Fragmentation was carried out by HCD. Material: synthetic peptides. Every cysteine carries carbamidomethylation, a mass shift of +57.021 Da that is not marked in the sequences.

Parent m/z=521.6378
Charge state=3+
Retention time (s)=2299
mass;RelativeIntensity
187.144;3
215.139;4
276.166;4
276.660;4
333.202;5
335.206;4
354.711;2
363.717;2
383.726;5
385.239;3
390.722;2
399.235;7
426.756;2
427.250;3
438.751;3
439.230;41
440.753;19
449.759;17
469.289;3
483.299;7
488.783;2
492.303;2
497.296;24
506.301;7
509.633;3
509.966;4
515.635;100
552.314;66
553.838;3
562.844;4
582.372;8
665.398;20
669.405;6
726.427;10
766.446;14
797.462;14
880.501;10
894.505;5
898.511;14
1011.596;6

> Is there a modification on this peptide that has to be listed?
No.

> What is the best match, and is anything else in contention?
VRVNLSGATILYTR
Confidence in the match: very high, 99%

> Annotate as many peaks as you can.
276.166 -> y2, 439.230 -> y3, 552.314 -> y4, 276.660 -> y4++, 665.398 -> y5, 333.202 -> y5++, 766.446 -> y6, 383.726 -> y6++, 894.505 -> y8, 469.289 -> b4, 582.372 -> b5, 669.405 -> b6, 335.206 -> b6++, 726.427 -> b7, 363.717 -> b7++, 797.462 -> b8, 399.235 -> b8++, 898.511 -> b9, 449.759 -> b9++, 1011.596 -> b10, 506.301 -> b10++, 562.844 -> b11++, 438.751 -> y8-H2O++, 354.711 -> b7-H2O++, 390.722 -> b8-NH3++, 880.501 -> b9-H2O, 440.753 -> b9-H2O++, 497.296 -> b10-H2O++, 553.838 -> b11-H2O++, 515.635 -> precursor-H2O+++, 187.144 -> int TI-CO, 215.139 -> int TI

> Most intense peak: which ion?
Identity of m/z 515.635: precursor-H2O+++ - the whole peptide after loss of water.

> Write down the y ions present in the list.
y2, y3, y4, y5, y6 and y8.

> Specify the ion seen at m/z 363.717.
Ion: b7++. m/z: 363.717. Corresponds to the first 7 residues (VRVNLSG), charge 2+.